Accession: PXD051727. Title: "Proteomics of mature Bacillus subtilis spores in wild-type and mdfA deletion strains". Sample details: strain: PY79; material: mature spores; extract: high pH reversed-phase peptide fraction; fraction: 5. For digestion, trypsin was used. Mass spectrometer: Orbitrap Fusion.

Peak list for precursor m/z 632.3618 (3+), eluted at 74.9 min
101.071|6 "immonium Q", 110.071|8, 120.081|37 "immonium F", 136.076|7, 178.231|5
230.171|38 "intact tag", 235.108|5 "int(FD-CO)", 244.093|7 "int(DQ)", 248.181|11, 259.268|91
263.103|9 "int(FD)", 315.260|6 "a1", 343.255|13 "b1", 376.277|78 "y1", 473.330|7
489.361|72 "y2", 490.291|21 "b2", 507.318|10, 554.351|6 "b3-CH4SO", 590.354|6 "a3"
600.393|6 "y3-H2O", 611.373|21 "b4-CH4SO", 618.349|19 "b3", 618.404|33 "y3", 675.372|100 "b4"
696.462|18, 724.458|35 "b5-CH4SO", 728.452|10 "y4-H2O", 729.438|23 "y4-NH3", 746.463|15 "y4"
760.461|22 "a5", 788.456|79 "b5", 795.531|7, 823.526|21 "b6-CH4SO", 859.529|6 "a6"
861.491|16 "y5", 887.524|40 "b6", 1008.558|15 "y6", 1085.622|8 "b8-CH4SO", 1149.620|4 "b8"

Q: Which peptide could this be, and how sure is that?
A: [TMT6plex]-LM[Oxidation]QGLVFDQELK[TMT6plex]
Match confidence: 99%

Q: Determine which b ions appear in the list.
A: b1, b2, b3, b4, b5, b6 and b8.

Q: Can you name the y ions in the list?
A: y1, y2, y3, y4, y5 and y6.